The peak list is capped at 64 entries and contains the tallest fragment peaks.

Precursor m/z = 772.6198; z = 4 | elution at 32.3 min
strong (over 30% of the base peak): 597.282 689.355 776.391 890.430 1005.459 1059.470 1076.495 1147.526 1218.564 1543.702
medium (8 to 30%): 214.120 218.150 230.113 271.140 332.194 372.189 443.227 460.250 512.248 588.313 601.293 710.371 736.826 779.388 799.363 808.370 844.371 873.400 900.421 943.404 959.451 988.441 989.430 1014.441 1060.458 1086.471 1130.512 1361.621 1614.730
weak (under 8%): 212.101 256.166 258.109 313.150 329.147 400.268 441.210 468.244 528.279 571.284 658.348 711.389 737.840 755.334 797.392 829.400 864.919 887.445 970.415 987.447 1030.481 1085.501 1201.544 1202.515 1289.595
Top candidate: AAQTSAADQDQKEQAAIAAAAADNSTQQNAK
How sure: very high
Modified residues: none | Theoretical neutral mass: 3086.4501 Da | Mass error: +0.0 ppm | Explained intensity: 74% | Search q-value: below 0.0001 | Source protein: Protein phosphatase 2C homolog 2 (SMACR_06516, A0A8S8ZGC1) | Taxon: Sordaria macrospora | Measured neutral mass: 3086.450 Da | Order taken from the database: A1-Q3, S5-A7, D8-Q9, Q11-Q14, I17-A18, A30-K31
Fragment matches: 1076.495 = y10; 1005.459 = y9; 1147.526 = y11; 689.355 = y6; 776.391 = y7; 890.430 = y8; 1543.702 = b15; 1059.470 = y10-NH3; 1218.564 = y12; 332.194 = y3; 988.441 = y9-NH3; 1614.730 = b16; 460.250 = y4; 588.313 = y5; 271.140 = b3; 873.400 = y8-NH3; 799.363 = b16-NH3(2+); 218.150 = y2; 214.120 = int AAA; 710.371 = y21(3+); 372.189 = b4; 443.227 = y4-NH3; 230.113 = int QT; 1130.512 = y11-NH3; 844.371 = b9; 512.248 = b6-H2O; 736.826 = b14(2+); 601.293 = b7; 571.284 = y5-NH3; 1289.595 = y13; 441.210 = b5-H2O; 987.447 = y9-H2O; 256.166 = int AAI; 212.101 = int QT-H2O; 1201.544 = y12-NH3; 258.109 = int EQ; 329.147 = int EQA

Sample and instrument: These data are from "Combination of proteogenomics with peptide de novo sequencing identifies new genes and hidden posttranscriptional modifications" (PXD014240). Species sampled: Sordaria macrospora. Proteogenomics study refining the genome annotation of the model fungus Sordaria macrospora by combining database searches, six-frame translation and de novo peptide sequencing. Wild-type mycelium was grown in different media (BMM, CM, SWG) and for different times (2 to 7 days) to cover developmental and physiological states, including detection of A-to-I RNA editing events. Experimental condition: strain: R19027 (wild type); genotype: wild type; genome: PRJNA391581; material: mycelium; time: 7 days; medium: BMM liquid medium; method: trypsin digestion, pH 8. Proteins were subjected to digestion with trypsin.